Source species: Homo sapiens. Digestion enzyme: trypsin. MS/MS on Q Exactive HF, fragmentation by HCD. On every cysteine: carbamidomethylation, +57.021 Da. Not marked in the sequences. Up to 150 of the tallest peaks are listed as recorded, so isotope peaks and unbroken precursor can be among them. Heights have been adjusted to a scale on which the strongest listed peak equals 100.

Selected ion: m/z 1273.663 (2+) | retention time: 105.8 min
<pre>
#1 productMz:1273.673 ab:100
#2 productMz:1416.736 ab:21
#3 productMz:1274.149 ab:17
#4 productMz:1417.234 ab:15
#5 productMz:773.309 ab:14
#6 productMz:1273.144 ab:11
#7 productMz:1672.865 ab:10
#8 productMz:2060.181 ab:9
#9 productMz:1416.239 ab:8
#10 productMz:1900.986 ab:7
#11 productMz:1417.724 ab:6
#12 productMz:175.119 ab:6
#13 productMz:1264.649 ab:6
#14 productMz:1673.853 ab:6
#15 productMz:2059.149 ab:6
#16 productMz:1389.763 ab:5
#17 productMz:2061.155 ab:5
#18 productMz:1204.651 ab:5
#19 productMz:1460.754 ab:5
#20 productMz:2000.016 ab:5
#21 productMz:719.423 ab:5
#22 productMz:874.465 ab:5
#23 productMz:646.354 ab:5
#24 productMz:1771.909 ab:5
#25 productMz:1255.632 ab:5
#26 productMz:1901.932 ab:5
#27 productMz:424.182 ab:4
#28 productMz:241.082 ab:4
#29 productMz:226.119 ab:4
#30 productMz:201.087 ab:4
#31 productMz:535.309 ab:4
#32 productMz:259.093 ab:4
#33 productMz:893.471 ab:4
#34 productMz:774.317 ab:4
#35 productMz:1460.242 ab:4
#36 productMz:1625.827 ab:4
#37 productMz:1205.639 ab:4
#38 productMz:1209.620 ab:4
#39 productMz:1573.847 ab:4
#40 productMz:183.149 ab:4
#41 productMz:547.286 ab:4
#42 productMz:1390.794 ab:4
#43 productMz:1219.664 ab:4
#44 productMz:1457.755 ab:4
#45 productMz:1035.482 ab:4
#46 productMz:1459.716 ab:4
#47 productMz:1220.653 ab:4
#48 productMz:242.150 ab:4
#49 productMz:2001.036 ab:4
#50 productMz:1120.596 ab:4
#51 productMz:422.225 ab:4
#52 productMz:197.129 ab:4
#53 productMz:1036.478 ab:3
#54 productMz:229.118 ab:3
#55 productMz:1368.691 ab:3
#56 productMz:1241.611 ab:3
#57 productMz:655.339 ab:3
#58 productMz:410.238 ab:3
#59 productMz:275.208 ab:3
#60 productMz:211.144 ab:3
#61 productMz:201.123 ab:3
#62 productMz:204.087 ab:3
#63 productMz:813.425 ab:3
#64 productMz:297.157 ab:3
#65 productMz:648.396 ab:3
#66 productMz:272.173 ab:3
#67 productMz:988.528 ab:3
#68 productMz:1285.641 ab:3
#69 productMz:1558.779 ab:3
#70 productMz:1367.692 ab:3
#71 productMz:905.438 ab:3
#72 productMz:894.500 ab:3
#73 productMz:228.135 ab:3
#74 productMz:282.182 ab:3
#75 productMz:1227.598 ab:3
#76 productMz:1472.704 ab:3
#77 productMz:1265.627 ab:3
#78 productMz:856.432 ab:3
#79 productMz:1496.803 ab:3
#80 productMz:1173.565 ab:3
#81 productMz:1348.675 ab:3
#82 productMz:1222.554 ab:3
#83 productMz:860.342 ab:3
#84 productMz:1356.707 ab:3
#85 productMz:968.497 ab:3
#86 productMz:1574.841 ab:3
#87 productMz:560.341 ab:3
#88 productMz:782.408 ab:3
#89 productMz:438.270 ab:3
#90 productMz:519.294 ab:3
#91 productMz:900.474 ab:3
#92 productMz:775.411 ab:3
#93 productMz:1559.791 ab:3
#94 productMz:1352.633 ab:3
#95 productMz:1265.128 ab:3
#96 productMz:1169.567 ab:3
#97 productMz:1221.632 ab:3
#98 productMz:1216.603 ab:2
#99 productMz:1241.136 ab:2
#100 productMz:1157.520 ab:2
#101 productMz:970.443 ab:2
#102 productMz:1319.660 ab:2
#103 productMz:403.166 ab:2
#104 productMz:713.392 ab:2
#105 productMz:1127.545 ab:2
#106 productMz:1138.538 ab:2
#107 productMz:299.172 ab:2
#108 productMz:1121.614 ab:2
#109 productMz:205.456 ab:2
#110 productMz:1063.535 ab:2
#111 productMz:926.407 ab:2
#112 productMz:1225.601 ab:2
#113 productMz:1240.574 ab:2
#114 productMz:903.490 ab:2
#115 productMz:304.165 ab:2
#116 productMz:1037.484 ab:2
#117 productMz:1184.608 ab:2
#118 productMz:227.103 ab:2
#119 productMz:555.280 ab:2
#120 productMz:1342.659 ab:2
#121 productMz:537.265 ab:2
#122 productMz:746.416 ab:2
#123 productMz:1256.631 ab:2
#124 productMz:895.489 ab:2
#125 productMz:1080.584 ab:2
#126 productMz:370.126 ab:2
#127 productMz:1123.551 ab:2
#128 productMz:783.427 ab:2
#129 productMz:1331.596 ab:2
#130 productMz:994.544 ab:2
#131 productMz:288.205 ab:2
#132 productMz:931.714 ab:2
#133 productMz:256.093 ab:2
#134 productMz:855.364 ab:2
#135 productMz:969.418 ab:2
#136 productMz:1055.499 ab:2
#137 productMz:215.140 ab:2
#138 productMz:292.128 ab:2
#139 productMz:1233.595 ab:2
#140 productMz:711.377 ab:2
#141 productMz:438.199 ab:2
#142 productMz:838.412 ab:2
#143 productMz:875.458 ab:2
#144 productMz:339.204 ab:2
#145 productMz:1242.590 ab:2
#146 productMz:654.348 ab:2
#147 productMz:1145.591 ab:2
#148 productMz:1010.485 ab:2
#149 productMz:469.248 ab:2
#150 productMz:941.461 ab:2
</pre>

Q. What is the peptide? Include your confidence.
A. DKGFVVEVNTTFEDFVAIISSTK (confident, 99%)

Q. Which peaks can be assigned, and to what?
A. y4 (422.225), y5 (535.309), y6 (648.396), y7 (719.423), y10 (1080.584), y11 (1209.620), y12 (1356.707), y13 (1457.755), y14 (1558.779), y15 (1672.865), y16 (1771.909), y17 (1900.986), y18 (2000.016), b5 (547.286), b6 (646.354), b7 (775.411), b8 (874.465), b9 (988.528), b2-H2O (226.119), b2-NH3 (227.103), b11-NH3 (1173.565), b12-H2O (1319.660), b16-H2O(2+) (905.438), b17-NH3(2+) (941.461), a5 (519.294), p-H2O(2+) (1264.649), p-NH3(2+) (1265.128), int. GFV (304.165), p-NH3(2+) iso1 (1265.627), y14 iso1 (1559.791), y18 iso1 (2001.036)